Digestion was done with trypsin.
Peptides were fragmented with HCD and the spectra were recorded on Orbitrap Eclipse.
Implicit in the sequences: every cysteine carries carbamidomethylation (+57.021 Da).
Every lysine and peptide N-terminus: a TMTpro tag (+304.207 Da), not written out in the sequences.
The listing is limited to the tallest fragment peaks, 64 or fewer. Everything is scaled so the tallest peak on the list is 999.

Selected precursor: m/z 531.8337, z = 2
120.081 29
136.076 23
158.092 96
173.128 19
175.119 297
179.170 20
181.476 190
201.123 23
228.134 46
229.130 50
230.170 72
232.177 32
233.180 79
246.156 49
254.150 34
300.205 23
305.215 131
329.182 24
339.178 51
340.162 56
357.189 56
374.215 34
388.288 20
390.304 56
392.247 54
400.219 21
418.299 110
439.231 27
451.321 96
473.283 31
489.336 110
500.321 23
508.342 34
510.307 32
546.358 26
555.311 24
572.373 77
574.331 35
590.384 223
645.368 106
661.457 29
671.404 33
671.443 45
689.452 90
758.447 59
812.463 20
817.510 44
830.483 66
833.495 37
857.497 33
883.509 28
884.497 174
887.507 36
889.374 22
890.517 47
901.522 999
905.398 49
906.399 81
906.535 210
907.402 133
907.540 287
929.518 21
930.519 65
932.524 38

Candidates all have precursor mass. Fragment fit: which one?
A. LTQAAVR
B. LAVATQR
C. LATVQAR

Final answer: C, LATVQAR.

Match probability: 0.99
Interpreted peaks: y_1-NH3 = 158.09, y_1 = 175.12, y_2-NH3 = 229.13, y_2 = 246.16, whole tag = 305.22, internal TVQ = 329.18, y_3-NH3 = 357.19, y_3 = 374.22, a_1 = 390.30, internal ATVQ = 400.22, b_1 = 418.30, y_4 = 473.28, b_2 = 489.34, b_3-H2O = 572.37, y_5 = 574.33, b_3 = 590.38, y_6 = 645.37, a_4 = 661.46, b_4-H2O = 671.44, b_4 = 689.45, b_5 = 817.51